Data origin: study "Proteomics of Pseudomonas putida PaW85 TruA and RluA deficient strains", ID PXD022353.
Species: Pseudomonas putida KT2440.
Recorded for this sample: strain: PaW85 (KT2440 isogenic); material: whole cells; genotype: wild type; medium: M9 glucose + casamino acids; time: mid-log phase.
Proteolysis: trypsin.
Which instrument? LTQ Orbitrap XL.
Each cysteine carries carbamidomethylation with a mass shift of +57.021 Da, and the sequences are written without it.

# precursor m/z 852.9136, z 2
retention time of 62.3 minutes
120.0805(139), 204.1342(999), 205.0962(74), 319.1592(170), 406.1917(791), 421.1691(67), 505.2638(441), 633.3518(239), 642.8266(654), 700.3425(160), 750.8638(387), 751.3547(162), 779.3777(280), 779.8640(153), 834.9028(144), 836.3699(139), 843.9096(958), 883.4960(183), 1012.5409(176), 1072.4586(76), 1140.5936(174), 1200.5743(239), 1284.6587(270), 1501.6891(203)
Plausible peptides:
- FGTDGSGAEHLKVSDGK (prob. 99%)
Chemical formula: C72H113N21O27; Precursor mass error: +0.7 ppm; Bonds covered: 13 of 16; Source protein: Beta-ketoacyl-acyl-carrier-protein synthase I (PP_4379, Q88ES4); Residues: 181-197; Precursor neutral mass: 1703.813 Da
Marked peaks:
120.0805 → immonium F
204.1342 → y2
205.0962 → b2
319.1592 → y3
406.1917 → y4
421.1691 → b4
505.2638 → y5
633.3518 → y6
642.8266 → y13²⁺
700.3425 → y14²⁺
750.8638 → y15²⁺
751.3547 → b15²⁺
779.3777 → y16²⁺
779.8640 → b16²⁺
843.9096 → precursor-H2O²⁺
883.4960 → y8
1012.5409 → y9
1072.4586 → b11
1140.5936 → y11
1200.5743 → b12
1284.6587 → y13
1501.6891 → b15